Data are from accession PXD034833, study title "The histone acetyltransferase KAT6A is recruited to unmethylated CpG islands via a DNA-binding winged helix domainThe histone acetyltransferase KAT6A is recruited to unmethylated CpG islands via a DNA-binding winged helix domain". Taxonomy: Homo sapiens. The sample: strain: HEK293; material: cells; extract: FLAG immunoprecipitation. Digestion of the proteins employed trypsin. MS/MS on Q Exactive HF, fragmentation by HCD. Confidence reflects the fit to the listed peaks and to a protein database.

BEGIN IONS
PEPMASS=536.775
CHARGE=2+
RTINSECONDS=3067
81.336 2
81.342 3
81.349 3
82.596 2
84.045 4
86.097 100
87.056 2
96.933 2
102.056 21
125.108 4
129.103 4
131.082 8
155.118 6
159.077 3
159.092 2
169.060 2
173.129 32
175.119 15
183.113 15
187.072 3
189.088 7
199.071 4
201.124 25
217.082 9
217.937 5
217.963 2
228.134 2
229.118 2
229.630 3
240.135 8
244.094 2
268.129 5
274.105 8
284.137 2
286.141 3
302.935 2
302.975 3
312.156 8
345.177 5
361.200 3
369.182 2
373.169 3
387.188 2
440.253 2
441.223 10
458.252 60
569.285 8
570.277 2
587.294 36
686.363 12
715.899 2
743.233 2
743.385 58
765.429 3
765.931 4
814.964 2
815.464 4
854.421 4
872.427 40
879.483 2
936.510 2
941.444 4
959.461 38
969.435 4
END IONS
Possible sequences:
* LSEGVEPWR (prob. 0.99)
Elemental formula: C48H73N13O15
Matched intensity: 84%
Source protein: Histone acetyltransferase KAT6A (KAT6A, Q92794)
Position in protein: 940-948
Measured neutral mass: 1071.535 Da
Stretches of unproven order: none
Fragment assignments: 84.045 (imm E-H2O), 86.097 (imm L/I), 102.056 (imm E), 159.077 (internal-EG-CO), 159.092 (imm W), 169.060 (internal-EG-H2O), 173.129 (a2), 175.119 (y1), 183.113 (b2-H2O), 187.072 (internal-EG), 189.088 (internal-SE-CO), 199.071 (internal-SE-H2O), 201.124 (b2), 217.082 (internal-SE), 229.118 (internal-VE), 268.129 (internal-EGV-H2O), 274.105 (internal-SEG), 286.141 (internal-EGV), 312.156 (b3-H2O), 361.200 (y2), 369.182 (b4-H2O), 387.188 (b4), 441.223 (y3-NH3), 458.252 (y3), 569.285 (y4-H2O), 587.294 (y4), 686.363 (y5), 743.385 (y6), 854.421 (y7-H2O), 872.427 (y7), 941.444 (y8-H2O), 959.461 (y8)